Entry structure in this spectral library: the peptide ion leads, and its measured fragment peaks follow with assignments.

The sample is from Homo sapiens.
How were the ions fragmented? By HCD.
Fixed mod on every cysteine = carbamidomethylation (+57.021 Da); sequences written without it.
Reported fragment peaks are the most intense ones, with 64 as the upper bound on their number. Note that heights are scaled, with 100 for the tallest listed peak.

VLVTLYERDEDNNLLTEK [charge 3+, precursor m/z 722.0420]
{102.056, 4} imm. E
{110.072, 5}
{120.081, 26}
{129.102, 29} y1-H2O
{130.086, 16} y1-NH3
{133.043, 5}
{136.076, 12} imm. Y
{142.123, 4}
{147.113, 25} y1
{173.129, 6} VT-CO internal
{183.113, 4} VT-H2O internal
{185.165, 100} a2
{187.144, 18} TL-CO internal
{197.129, 8} TL-H2O internal
{199.181, 4} LL-CO internal
{201.124, 10} VT internal
{203.103, 4} TE-CO internal
{213.160, 59} b2
{215.139, 13} TL internal
{221.129, 5}
{227.175, 4} LL internal
{231.096, 5} TE internal
{240.134, 6}
{258.145, 17} y2-H2O
{276.155, 12} y2
{294.182, 3}
{296.197, 10} LVT-H2O internal
{314.208, 5} LVT internal
{377.203, 32} y3
{408.225, 4}
{486.268, 4}
{490.287, 13} y4
{575.245, 4}
{603.368, 3} y5
{625.764, 5}
{667.303, 5}
{675.299, 7}
{724.325, 22}
{819.885, 8} y13²⁺
{831.464, 5} y7
{837.410, 9}
{876.423, 6} y14²⁺
{918.444, 4} y15-NH3²⁺
{926.949, 13} y15²⁺
{976.486, 14} y16²⁺
{997.445, 5}
{1022.443, 7}
{1036.400, 8}
{1084.473, 10}
{1121.506, 11}
{1136.483, 4}
{1149.480, 7}
{1231.546, 5}
{1234.570, 4}
{1235.564, 5}
{1250.528, 8}
{1262.566, 4}
{1335.616, 4}
{1349.601, 8}
{1363.620, 4}
{1434.687, 4}
{1462.683, 4}
{1476.704, 4}
{1575.769, 4}
Estimated confidence: very high